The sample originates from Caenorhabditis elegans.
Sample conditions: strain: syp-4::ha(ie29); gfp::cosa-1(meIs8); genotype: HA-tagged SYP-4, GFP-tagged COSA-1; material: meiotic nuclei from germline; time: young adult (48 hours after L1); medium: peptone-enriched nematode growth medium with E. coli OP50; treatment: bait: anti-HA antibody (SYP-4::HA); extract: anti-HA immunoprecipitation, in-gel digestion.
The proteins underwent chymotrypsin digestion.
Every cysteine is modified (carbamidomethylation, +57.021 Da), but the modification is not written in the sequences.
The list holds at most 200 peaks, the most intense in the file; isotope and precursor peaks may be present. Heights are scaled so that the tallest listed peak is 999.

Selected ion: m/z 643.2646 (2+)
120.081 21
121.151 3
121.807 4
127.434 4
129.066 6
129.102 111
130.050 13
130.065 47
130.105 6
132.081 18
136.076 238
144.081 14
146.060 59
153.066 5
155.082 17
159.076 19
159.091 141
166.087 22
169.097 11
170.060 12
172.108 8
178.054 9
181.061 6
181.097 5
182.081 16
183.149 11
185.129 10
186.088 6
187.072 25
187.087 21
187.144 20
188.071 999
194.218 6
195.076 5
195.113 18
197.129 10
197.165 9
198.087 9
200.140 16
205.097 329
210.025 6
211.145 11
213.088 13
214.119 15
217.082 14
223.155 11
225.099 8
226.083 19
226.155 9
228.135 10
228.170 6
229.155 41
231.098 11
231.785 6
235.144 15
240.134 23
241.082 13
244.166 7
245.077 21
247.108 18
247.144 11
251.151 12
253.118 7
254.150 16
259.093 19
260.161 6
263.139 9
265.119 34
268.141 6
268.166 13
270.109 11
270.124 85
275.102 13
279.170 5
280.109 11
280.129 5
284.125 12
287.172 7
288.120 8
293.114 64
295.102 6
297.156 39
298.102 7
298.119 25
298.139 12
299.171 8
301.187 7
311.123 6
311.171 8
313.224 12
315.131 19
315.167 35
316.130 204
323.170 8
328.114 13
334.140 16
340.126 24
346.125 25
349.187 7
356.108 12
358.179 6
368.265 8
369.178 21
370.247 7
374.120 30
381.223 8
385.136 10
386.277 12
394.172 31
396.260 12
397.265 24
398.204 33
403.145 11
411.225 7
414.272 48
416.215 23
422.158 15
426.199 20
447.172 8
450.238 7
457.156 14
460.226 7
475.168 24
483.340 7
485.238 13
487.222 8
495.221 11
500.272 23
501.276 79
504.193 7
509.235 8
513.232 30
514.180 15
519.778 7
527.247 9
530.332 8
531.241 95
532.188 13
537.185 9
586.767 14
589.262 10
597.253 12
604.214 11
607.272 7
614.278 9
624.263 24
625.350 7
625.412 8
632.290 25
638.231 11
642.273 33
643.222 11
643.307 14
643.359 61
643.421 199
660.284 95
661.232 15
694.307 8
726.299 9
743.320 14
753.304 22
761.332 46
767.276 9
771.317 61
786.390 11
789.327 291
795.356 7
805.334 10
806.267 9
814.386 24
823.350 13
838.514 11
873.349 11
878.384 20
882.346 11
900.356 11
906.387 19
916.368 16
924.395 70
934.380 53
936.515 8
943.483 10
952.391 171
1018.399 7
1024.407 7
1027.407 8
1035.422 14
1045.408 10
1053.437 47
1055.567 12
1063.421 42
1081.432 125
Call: KGETDEEYEW
Estimated probability: 99%
Chemical formula: C56H76N12O23
Monoisotopic mass: 1284.5146 Da
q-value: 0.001
Protein match: Adenosylhomocysteinase (ahcy-1, P27604)
Fragment assignments: 136.076 [immonium Y], 159.076 [int GE-CO], 159.091 [immonium W], 169.097 [b2-NH3], 187.072 [int GE], 187.087 [y1-H2O], 205.097 [y1], 213.088 [int ET-H2O], 217.082 [int TD], 231.098 [int ET], 241.082 [int EE-H2O], 245.077 [int DE], 259.093 [int EE], 265.119 [int EY-CO], 270.109 [int GET-H2O], 275.102 [int EY-H2O], 287.172 [a3], 288.120 [int GET], 293.114 [int EY], 297.156 [b3-H2O], 298.139 [b3-NH3], 315.167 [b3], 316.130 [y2-H2O], 328.114 [int ETD-H2O], 334.140 [y2], 346.125 [int ETD], 356.108 [int DEE-H2O], 374.120 [int DEE], 398.204 [b4-H2O], 403.145 [int GETD], 416.215 [b4], 422.158 [int EEY], 475.168 [int ETDE], 513.232 [b5-H2O], 531.241 [b5], 537.185 [int DEEY], 632.290 [a6], 660.284 [b6], 761.332 [a7], 771.317 [b7-H2O], 789.327 [b7], 924.395 [a8], 934.380 [b8-H2O], 952.391 [b8], 1053.437 [a9], 1063.421 [b9-H2O], 1081.432 [b9]